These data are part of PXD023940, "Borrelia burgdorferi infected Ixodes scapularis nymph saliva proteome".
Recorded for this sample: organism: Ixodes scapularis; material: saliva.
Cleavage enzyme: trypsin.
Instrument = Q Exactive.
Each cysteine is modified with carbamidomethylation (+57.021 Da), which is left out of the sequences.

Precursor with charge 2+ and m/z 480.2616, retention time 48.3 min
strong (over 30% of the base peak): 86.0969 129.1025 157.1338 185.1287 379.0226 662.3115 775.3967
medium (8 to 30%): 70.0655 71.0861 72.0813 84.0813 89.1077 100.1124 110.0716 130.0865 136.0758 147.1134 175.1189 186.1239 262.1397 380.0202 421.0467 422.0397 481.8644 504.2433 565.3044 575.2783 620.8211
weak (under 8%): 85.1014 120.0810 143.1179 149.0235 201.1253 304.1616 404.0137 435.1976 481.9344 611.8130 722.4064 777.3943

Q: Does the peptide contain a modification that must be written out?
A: Yes, it bears deamidation on Q7.

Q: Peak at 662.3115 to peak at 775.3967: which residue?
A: The observed gap, 113.0852, agrees with the residue mass of leucine or isoleucine (L/I), 113.0841.

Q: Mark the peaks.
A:
m/z 175.1189: y1+ +R
m/z 304.1616: y2+ +E
m/z 504.2433: y4+ +AQ[Deamidated]
m/z 575.2783: y5+ +A
m/z 662.3115: y6+ +S
m/z 775.3967: y7+ +I
m/z 185.1287: b2+ +AL
m/z 157.1338: a2+
m/z 201.1253: int(IS)
m/z 86.0969: imm(L/I)

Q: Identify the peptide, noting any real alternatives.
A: ALISAAQ[Deamidated]ER - 0.98

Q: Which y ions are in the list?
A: y1, y2, y4, y5, y6 and y7.

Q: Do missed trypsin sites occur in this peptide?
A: None were missed.